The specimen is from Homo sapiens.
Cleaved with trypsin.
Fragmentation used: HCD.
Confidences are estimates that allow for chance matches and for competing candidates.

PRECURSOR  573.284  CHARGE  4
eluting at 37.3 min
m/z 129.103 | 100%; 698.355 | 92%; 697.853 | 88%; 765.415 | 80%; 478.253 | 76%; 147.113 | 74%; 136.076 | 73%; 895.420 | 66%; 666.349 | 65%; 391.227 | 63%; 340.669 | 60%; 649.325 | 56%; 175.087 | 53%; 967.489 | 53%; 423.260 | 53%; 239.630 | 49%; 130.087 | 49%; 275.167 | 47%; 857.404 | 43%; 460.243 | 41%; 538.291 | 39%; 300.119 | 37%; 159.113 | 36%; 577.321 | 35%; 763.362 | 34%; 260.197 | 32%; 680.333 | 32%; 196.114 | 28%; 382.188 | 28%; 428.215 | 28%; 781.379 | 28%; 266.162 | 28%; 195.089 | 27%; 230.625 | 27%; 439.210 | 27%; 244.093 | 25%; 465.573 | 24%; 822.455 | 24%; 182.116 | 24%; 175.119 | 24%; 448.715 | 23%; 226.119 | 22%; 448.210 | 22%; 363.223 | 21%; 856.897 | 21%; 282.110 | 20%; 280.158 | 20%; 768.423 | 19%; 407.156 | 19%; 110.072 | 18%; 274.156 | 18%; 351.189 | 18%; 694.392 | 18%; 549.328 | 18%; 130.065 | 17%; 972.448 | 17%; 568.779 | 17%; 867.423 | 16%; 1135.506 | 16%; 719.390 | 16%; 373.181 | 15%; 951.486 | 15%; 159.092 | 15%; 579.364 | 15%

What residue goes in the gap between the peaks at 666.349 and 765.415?
The two peaks differ by 99.066; this matches valine (V), residue mass 99.068.

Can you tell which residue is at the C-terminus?
Lysine (K).

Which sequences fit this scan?
RGHSVC(cam)TNPSDKWVQDYIK
Est. probability: 0.99
Other contenders: none found

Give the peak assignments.
immonium H at 110.072, y1-H2O at 129.103, y1-NH3 at 130.087, immonium Y at 136.076, y1 at 147.113, immonium W at 159.092, y2 at 260.197, int. PSD-H2O at 282.110, int. PSD at 300.119, b3 at 351.189, int. QDY at 407.156, y3 at 423.260, int. PSDK at 428.215, y11+++ at 460.243, y4 at 538.291, precursor-H2O++++ at 568.779, y5-NH3 at 649.325, y5 at 666.349, b13++ at 763.362, y6 at 765.415, y7 at 951.486

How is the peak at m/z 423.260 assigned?
m/z 423.260 corresponds to y3, i.e. the last 3 residues (YIK), charge 1+.

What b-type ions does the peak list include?
b3 and b13.